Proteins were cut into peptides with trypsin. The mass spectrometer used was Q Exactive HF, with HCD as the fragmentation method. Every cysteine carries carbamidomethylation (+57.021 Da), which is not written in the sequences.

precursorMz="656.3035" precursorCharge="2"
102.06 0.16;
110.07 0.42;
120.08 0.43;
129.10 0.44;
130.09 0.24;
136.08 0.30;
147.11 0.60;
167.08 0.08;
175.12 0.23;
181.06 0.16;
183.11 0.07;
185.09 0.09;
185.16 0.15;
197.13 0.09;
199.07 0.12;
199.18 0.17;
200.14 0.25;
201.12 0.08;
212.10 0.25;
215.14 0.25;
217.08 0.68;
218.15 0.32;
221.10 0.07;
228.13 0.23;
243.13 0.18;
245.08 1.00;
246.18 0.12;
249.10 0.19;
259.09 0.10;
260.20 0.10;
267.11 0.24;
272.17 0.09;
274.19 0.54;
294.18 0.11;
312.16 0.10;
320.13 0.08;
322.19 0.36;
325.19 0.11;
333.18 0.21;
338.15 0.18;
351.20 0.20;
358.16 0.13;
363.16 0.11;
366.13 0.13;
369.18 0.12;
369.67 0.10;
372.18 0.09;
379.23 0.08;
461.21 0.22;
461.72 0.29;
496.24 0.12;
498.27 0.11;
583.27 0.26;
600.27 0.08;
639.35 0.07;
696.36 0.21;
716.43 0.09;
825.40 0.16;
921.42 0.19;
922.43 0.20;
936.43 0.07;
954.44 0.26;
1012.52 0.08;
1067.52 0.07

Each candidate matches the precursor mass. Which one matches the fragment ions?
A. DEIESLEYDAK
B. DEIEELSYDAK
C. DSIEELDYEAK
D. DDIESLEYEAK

DEIEELSYDAK, option B. Ion matches (b and y): 9 for A, 11 for B, 2 for C and 2 for D.

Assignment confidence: high, 99%
Identified fragments:
  147.11 y1 +K
  218.15 y2 +A
  333.18 y3 +D
  496.24 y4 +Y
  583.27 y5 +S
  696.36 y6 +L
  825.40 y7 +E
  954.44 y8 +E
  1067.52 y9 +I
  245.08 b2 +DE
  358.16 b3 +I
  129.10 y1-H2O
  130.09 y1-NH3
  200.14 y2-H2O
  201.12 y2-NH3
  936.43 y8-H2O
  217.08 a2
  366.13 SYD internal
  372.18 EIE internal
  102.06 imm. E
  136.08 imm. Y